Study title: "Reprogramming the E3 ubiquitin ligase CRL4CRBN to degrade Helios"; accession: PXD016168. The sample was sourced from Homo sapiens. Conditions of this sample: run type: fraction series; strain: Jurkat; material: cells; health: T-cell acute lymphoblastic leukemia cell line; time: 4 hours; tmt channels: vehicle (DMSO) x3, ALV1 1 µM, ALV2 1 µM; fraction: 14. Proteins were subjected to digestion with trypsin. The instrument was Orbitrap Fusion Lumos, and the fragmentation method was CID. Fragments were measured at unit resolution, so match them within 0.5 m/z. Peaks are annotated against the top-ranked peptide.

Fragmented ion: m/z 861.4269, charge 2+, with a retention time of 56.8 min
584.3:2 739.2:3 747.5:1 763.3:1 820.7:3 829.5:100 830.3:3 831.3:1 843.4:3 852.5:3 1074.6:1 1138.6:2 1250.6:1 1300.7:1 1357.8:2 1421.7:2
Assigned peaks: 1138.6 is y10, 1421.7 is y13 +GPE, 584.3 is b4, 747.5 is b5 +Y, 852.5 is parent-H2O++
Suggested sequence: (tmt)-AGPEYGQGM(ox)NPISR
Reliability: fairly confident
PTMs: a TMT 6/10/11-plex tag on the N-terminus and oxidation on M9 | Chemical formula: C70[13C]4H117N20[15N]O24S | Monoisotopic mass: 1720.8406 Da | Matched intensity: 7% | Bonds covered: 3 of 13 | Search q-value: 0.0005 | From protein: Double-stranded RNA-binding protein Staufen homolog 2 (STAU2, Q9NUL3) | Precursor neutral mass: 1720.839 Da | Residues the ladder does not order: G2-E4, G6-R14